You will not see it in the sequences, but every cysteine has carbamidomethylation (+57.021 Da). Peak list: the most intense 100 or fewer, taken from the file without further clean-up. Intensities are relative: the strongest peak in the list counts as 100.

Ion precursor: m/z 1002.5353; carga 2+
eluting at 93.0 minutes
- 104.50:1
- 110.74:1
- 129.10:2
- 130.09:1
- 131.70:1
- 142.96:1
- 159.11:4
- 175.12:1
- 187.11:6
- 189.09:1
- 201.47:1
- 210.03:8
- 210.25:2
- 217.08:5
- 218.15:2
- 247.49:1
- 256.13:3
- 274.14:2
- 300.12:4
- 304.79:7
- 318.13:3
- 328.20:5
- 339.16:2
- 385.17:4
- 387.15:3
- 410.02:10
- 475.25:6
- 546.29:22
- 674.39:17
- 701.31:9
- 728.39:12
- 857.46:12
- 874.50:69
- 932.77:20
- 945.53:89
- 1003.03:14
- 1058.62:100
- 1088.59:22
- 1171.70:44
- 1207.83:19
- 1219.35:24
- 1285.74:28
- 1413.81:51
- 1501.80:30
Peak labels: y2 +AK at 218.15, y4 +EQ at 475.25, y5 +A at 546.29, y6 +K at 674.39, y8 +SL at 874.50, y9 +A at 945.53, y10 +L at 1058.62, y11 +L at 1171.70, y12 +N at 1285.74, y14 +GA at 1413.81, b2 +SV at 187.11, b3 +S at 274.14, y1-H2O at 129.10, y1-NH3 at 130.09, y3-H2O at 328.20, y8-NH3 at 857.46, b3-H2O at 256.13, b4-H2O at 385.17, b8-H2O at 701.31, a2 at 159.11, int(TS) at 189.09, int(SE) at 217.08, int(SET-H2O) at 300.12, int(SET) at 318.13
Proposed peptide: SVSETSGANLLASLKAEQAK
Reliability: near certain
Elemental formula: C84H146N24O32 | Calculated mass: 2003.0535 Da | Error: +1.3 ppm | Backbone bonds with an ion: 12 of 19 | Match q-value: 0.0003 | Species: Chlamydomonas reinhardtii

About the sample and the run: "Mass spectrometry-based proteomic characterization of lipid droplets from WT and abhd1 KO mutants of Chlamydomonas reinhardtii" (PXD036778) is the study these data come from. Biological source: Chlamydomonas reinhardtii. Digestion protease: trypsin. Instrument = Q Exactive HF.